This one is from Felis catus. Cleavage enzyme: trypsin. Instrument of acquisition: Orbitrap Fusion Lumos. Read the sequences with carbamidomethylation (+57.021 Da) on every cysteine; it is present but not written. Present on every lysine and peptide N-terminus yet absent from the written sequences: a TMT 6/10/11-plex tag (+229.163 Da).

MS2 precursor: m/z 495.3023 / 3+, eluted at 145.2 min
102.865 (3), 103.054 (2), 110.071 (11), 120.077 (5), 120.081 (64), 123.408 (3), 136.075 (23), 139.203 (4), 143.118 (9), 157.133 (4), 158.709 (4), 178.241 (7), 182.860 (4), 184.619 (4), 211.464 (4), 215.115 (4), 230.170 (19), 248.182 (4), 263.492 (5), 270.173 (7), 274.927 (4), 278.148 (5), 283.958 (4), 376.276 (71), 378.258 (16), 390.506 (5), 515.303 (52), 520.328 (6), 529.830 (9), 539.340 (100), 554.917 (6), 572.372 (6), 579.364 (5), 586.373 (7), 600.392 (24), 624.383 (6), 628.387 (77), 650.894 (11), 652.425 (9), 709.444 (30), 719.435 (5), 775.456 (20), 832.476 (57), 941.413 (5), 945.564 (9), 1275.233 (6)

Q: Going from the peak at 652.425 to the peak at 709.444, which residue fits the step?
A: The gap is 57.019, which matches glycine (G), residue mass 57.021.

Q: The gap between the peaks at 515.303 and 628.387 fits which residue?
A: The difference is 113.084, which corresponds to leucine or isoleucine (L/I), residue mass 113.084.

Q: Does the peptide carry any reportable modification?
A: No.

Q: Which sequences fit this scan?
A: DLGLFGLYK [almost certain, 99%]

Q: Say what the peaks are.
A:
m/z 120.08: Imm-F
m/z 136.08: Imm-Y
m/z 230.17: whole tag
m/z 270.17: y2++
m/z 376.28: y1
m/z 515.30: b3
m/z 539.34: y2
m/z 600.39: a4
m/z 628.39: b4
m/z 652.43: y3
m/z 709.44: y4
m/z 775.46: b5
m/z 832.48: b6
m/z 945.56: b7

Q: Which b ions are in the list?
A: b3, b4, b5, b6 and b7.

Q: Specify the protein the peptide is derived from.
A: EF-hand domain-containing protein (SLC25A12, A0ABI7Z6T5), residues 474 to 482.

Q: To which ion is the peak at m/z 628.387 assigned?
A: The signal at m/z 628.387 corresponds to b4, namely the first 4 residues (DLGL), charge 1+.

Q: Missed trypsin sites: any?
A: No.